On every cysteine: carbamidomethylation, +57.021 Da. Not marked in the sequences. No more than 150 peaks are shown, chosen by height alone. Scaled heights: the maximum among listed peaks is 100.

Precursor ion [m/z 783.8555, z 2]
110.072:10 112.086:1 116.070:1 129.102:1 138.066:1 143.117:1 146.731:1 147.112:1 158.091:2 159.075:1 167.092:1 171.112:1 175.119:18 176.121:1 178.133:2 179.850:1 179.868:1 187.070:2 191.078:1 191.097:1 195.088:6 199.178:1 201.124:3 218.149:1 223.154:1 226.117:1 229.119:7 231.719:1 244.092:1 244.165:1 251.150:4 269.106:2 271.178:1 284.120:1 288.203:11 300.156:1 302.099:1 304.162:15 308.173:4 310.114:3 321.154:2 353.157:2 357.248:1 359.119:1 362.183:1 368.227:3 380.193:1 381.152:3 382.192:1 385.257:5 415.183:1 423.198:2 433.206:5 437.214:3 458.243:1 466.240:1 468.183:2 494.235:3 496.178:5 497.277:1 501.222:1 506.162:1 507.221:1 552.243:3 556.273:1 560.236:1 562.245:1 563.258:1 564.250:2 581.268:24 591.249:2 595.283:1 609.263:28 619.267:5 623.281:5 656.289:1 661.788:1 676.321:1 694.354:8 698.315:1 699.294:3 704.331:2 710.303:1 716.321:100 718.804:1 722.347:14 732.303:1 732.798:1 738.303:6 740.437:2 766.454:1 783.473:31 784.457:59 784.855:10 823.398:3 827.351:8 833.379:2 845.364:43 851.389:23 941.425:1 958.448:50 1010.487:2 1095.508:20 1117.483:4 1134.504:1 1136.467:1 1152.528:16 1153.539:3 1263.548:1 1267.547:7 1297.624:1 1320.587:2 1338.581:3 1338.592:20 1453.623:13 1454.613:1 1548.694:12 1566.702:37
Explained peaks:
175.119 y1 +R
304.162 y2 +E
433.206 y3 +E
562.245 y4 +E
619.267 y5 +G
716.321 y6 +P
845.364 y7 +E
958.448 y8 +L
1095.508 y9 +H
1152.528 y10 +G
1267.547 y11 +D
1338.592 y12 +A
1453.623 y13 +D
229.119 b2 +ID
300.156 b3 +A
415.183 b4 +D
609.263 b6 +GH
722.347 b7 +L
851.389 b8 +E
1134.504 b11 +PGE
1263.548 b12 +E
158.091 y1-NH3
698.315 y6-H2O
699.294 y6-NH3
827.351 y7-H2O
941.425 y8-NH3
1320.587 y12-H2O
718.804 y13-NH3^2
591.249 b6-H2O
704.331 b7-H2O
833.379 b8-H2O
494.235 b10-H2O^2
201.124 a2
581.268 a6
694.354 a7
823.398 a8
1566.702 precursor
159.075 int(DA-CO)
167.092 int(GH-CO)
187.070 int(DA)
195.088 int(GH)
223.154 int(HL-CO)
244.092 int(ADG)
251.150 int(HL)
302.099 int(DAD)
308.173 int(GHL)
310.114 int(DGH)
359.119 int(DADG)
362.183 int(HLE-H2O)
380.193 int(HLE)
381.152 int(ADGH)
423.198 int(DGHL)
437.214 int(GHLE)
110.072 immonium H
112.086 immonium R-NH3
176.121 y1+i
1153.539 y10+i
1454.613 y13+i
Sequences that fit:
#1 IDADGHLEPGEEER (99%)
Calculated monoisotopic mass: 1565.6958 Da; Cleavages seen: 13 of 13; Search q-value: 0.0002; From protein: PRC-barrel domain protein (SRIMR7_11620, A0ABY3YY85); Position in protein: 84-97; Stretches of unproven order: none

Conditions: Taxonomy: Streptomyces rimosus subsp. rimosus. Multi-omics comparison of wild-type Streptomyces rimosus with a classical-mutagenesis oxytetracycline hyperproducer, and a derivative in which the oxytetracycline cluster was deleted, grown in mannitol minimal medium. Label-free proteomes were taken during the oxytetracycline production phase (24 h) in biological triplicates. The runs here are MaxQuant peak-list partitions that each contain spectra from all samples. The sample: material: cells. The sample was digested using trypsin. The data come from Q Exactive HF. Peaks come from MaxQuant's processed lists, in which most multiply charged fragments are given as 1+.